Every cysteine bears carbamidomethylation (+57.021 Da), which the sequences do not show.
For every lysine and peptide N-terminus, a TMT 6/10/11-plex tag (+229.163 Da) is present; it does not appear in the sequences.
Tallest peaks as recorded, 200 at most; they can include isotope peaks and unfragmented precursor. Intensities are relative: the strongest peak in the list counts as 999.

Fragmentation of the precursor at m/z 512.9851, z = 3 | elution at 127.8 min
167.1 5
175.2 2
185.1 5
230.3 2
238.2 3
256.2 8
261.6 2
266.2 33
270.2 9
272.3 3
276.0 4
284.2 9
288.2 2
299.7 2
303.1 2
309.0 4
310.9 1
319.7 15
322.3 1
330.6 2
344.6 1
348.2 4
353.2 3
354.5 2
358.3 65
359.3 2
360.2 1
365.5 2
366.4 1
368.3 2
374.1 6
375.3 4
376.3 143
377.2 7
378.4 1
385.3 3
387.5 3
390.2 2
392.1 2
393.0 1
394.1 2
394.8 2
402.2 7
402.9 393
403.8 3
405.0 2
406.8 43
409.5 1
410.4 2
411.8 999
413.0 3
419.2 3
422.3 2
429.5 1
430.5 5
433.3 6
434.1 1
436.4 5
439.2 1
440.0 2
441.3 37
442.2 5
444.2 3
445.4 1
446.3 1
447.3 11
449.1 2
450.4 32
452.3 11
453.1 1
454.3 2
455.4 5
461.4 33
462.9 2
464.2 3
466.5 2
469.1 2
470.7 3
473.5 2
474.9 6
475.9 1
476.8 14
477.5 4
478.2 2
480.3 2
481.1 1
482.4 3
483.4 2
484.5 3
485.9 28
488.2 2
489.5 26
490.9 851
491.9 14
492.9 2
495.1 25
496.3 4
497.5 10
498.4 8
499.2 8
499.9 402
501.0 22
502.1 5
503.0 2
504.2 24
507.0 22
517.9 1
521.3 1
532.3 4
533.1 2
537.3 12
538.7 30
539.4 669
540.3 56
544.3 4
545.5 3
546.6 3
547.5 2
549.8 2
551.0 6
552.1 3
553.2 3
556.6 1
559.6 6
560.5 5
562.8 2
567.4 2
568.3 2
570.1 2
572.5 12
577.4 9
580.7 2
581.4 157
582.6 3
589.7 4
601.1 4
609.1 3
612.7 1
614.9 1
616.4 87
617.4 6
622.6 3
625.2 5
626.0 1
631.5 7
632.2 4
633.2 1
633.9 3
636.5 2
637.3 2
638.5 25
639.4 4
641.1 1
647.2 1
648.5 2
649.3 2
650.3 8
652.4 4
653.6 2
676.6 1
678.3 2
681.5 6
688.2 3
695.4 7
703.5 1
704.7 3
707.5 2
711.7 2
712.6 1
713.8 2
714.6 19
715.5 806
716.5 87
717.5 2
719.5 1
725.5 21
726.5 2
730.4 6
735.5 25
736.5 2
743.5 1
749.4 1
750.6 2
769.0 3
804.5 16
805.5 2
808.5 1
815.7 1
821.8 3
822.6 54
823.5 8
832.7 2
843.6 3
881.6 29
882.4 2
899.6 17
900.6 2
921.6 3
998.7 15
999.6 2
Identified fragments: 376.3 y1, 377.2 y1 iso1, 402.9 y5-H2O(2+), 406.8 b6(2+), 411.8 y5(2+), 441.3 b7-H2O(2+), 450.4 b7(2+), 461.4 y6(2+), 489.5 a3, 490.9 b8-H2O(2+), 499.9 b8(2+), 539.4 y2, 540.3 y2 iso1, 581.4 b9(2+), 616.4 b4, 617.4 b4 iso1, 638.5 y3, 639.4 y3 iso1, 715.5 b5, 716.5 b5 iso1, 725.5 y4, 726.5 y4 iso1, 822.6 y5, 823.5 y5 iso1, 881.6 b7-H2O, 882.4 b7-H2O iso1
Leading candidate: LSSVVPSVYK (prob. 0.99)
Mods: only the fixed ones; Share of listed intensity explained: 85%; Protein: Vasculin-like protein 1 (GPBP1L1, Q9HC44); Species: Homo sapiens; Precursor neutral mass: 1535.933 Da

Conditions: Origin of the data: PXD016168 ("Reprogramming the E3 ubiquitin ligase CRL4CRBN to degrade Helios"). The specimen is from Homo sapiens. Sample details: run type: fraction series; strain: Jurkat; material: cells; health: T-cell acute lymphoblastic leukemia cell line; time: 4 hours; tmt channels: vehicle (DMSO) x3, ALV1 1 µM, ALV2 1 µM; fraction: 11. Proteolytic enzyme: trypsin. Spectra from Orbitrap Fusion Lumos, fragmentation method CID. Fragments were measured at unit resolution, so match them within 0.5 m/z.